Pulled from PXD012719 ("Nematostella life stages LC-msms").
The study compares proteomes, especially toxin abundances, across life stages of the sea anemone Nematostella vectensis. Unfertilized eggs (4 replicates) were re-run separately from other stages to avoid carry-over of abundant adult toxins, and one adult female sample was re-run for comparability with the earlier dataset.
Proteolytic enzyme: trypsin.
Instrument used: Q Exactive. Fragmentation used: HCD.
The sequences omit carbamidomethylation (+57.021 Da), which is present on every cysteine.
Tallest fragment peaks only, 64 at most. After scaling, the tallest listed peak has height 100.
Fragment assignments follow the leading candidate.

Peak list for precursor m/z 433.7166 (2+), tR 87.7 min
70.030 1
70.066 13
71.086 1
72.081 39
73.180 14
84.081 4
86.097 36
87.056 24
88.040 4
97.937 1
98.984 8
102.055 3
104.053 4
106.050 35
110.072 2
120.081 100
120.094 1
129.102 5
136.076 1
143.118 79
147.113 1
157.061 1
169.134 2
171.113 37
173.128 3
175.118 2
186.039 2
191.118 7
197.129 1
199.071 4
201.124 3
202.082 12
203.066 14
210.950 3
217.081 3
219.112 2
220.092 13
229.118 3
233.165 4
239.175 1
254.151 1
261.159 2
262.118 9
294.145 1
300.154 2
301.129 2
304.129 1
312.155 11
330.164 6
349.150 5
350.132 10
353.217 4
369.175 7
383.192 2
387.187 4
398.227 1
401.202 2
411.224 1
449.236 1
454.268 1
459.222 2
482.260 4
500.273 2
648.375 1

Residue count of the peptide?
8 residues long.

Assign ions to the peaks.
{"y1": 106.05, "y2": 220.09, "b2": 171.11, "b3": 300.15, "b4": 387.19, "b5": 500.27, "y1-H2O": 88.04, "y2-H2O": 202.08, "y2-NH3": 203.07, "y3-H2O": 349.15, "y3-NH3": 350.13, "b4-H2O": 369.18, "b5-H2O": 482.26, "a2": 143.12, "internal SL-CO": 173.13, "internal ES-H2O": 199.07, "internal SL": 201.12, "internal ES": 217.08, "internal VE": 229.12, "internal LF-CO": 233.17, "internal LF": 261.16, "internal FN": 262.12, "internal ESL-H2O": 312.16, "internal ESL": 330.16, "imm. V": 72.08, "imm. L/I": 86.10, "imm. N": 87.06, "imm. E": 102.06, "imm. F": 120.08}

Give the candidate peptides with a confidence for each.
AVESLFNS (prob. 99%)

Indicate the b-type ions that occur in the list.
b2, b3, b4 and b5.

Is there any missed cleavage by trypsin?
None were missed.